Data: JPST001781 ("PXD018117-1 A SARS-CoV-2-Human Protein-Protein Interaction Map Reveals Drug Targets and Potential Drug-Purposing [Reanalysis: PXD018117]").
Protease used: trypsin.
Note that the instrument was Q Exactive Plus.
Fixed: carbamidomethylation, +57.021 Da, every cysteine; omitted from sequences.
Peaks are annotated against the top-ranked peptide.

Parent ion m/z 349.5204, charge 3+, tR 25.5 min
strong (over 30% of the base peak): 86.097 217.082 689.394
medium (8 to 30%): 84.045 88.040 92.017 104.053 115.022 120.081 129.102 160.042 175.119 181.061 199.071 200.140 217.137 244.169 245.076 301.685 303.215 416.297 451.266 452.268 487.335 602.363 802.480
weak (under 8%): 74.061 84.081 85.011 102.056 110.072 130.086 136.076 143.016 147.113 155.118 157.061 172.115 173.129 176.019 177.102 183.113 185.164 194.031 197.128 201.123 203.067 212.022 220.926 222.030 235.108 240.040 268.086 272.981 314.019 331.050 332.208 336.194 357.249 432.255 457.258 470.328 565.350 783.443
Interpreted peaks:
| m/z | ion |
|---|---|
| 175.12 | y1+ |
| 303.22 | y2+ |
| 416.30 | y3+ |
| 487.34 | y4+ |
| 244.17 | y4++ |
| 602.36 | y5+ |
| 301.69 | y5++ |
| 689.39 | y6+ |
| 802.48 | y7+ |
| 245.08 | b2+ |
| 200.14 | y3-NH3++ |
| 336.19 | y6-H2O++ |
| 457.26 | y8-H2O++ |
| 88.04 | a1+ |
| 217.08 | a2+ |
| 173.13 | int. LS-CO |
| 183.11 | int. LS-H2O |
| 201.12 | int. LS |
| 203.07 | int. SD |
| 84.05 | E-H2O immonium |
| 84.08 | K-NH3 immonium |
| 86.10 | L/I immonium |
| 102.06 | E immonium |
Candidate peptides:
1. DELSDALKR: near certain
Modified residues: none | Chemical formula: C43H75N13O17 | Precursor mass error: -1.0 ppm | Intensity explained: 62% | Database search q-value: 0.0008 | Observed mass: 1045.539 Da | Residues the ladder does not order: D1-E2